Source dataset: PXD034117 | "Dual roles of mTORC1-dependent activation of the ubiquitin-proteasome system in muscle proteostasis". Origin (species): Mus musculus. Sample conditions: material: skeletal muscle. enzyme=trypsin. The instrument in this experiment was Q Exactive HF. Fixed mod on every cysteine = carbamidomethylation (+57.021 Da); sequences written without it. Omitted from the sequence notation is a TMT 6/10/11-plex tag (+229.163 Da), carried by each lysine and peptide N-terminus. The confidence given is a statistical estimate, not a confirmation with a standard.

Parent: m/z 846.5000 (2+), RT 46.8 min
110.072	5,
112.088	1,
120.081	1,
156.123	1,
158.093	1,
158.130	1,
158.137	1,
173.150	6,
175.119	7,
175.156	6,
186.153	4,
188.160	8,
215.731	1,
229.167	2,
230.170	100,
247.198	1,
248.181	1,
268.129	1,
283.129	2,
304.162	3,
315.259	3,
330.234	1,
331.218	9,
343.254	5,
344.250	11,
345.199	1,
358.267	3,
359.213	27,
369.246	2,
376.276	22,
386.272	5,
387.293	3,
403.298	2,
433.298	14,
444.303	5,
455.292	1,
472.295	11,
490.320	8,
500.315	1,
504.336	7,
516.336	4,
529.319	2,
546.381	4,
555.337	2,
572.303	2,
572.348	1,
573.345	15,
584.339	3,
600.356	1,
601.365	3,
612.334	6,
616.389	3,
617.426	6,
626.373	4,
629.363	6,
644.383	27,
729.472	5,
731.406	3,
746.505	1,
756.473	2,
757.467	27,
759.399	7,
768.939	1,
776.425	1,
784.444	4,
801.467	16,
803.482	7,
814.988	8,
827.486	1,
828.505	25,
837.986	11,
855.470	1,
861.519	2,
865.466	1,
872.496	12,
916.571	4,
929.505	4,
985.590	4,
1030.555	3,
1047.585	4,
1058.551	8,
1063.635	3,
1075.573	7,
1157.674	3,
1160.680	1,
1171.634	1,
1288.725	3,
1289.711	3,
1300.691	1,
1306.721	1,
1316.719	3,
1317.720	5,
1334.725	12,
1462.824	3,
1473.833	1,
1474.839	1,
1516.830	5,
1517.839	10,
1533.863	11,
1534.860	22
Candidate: RNEFLGELQK (prob. 99%)
Modified residues: only the fixed ones
Calculated monoisotopic mass: 1690.9772 Da
Error: +4.9 ppm
Bonds covered: 8 of 9
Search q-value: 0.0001
Precursor neutral mass: 1690.985 Da
Stretches of unproven order: G6-E7
Matched peaks: 376.276 = y1 | 504.336 = y2 | 617.426 = y3 | 803.482 = y5 | 916.571 = y6 | 1063.635 = y7 | 1306.721 = y9 | 386.272 = b1 | 500.315 = b2 | 629.363 = b3 | 776.425 = b4 | 1075.573 = b7 | 1316.719 = b9 | 358.267 = y1-H2O | 1288.725 = y9-H2O | 1289.711 = y9-NH3 | 612.334 = b3-NH3 | 759.399 = b4-NH3 | 929.505 = b6-NH3 | 1058.551 = b7-NH3 | 1171.634 = b8-NH3 | 601.365 = a3 | 1047.585 = a7 | 837.986 = prec-NH3++ | 112.088 = Imm-R-NH3 | 120.081 = Imm-F | 230.170 = cleaved tag